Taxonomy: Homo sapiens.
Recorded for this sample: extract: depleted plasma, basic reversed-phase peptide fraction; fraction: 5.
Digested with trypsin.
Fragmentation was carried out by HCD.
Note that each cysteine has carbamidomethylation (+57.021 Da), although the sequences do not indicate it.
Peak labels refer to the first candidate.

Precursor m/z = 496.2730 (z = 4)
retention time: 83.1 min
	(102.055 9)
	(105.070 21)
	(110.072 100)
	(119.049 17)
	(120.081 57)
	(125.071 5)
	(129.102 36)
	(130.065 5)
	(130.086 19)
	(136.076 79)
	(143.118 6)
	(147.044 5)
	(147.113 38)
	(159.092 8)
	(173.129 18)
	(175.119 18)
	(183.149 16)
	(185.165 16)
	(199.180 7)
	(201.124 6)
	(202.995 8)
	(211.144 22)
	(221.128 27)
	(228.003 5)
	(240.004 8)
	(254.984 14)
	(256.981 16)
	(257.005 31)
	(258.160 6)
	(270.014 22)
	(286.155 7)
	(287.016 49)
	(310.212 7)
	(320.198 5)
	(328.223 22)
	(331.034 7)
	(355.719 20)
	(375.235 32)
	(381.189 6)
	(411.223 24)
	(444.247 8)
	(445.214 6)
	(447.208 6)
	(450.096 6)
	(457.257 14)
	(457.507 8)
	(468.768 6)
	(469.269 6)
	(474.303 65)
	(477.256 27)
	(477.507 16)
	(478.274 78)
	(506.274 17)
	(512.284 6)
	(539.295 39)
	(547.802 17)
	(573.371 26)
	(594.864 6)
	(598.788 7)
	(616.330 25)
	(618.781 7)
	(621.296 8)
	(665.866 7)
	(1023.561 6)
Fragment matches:
102.055 E immonium
110.072 H immonium
159.092 W immonium
175.119 y1
258.160 y2-H2O
310.212 int(PLV)
355.719 y6 2+
375.235 y3
411.223 y11 3+
444.247 y12 3+
457.257 y16 4+
457.507 y16 4+ isotope
468.768 y8 2+
469.269 y8 2+ isotope
474.303 y4
506.274 y13 3+
512.284 y9 2+
539.295 y14 3+
547.802 y10 2+
573.371 y5
616.330 y11 2+
665.866 y12 2+
1023.561 y9
Match: [Acetyl]-NPLVWVHASPEHVVVTR (90%)
Modifications: acetylation on the N-terminus
Formula: C91H140N26O24
Theoretical neutral mass: 1981.0534 Da
Error: +4.8 ppm
Intensity explained: 38%
Residues the ladder does not order: P2-L3, P10-E11, V15-T16